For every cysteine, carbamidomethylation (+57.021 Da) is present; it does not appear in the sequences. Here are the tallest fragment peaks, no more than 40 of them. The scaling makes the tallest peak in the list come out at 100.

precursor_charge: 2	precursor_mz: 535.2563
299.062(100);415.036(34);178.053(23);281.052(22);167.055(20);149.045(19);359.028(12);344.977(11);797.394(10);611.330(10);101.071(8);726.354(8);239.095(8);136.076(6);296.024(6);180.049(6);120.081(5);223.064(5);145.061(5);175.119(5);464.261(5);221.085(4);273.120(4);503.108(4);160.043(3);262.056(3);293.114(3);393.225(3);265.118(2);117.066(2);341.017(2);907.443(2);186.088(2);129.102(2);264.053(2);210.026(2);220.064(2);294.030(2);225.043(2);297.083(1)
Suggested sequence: SGQADFAAFR
Conf.: 99%
Chemical formula: C47H68N14O15
Explained intensity: 18%
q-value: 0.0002
Measured neutral mass: 1068.498 Da
Order not fixed by the main ion series: S1-G2, A8-F9
Assigned peaks:
m/z 175.12: y1+ +R
m/z 393.23: y3+ +AF
m/z 464.26: y4+ +A
m/z 611.33: y5+ +F
m/z 726.35: y6+ +D
m/z 797.39: y7+ +A
m/z 145.06: b2+ +SG
m/z 273.12: b3+ +Q
m/z 907.44: y8-H2O+
m/z 117.07: a2+
m/z 101.07: imm(Q)
m/z 120.08: imm(F)

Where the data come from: Cleaved with trypsin. Mass spectrometer used: Orbitrap Fusion. The software merged each recognised isotope cluster into one peak at charge 1.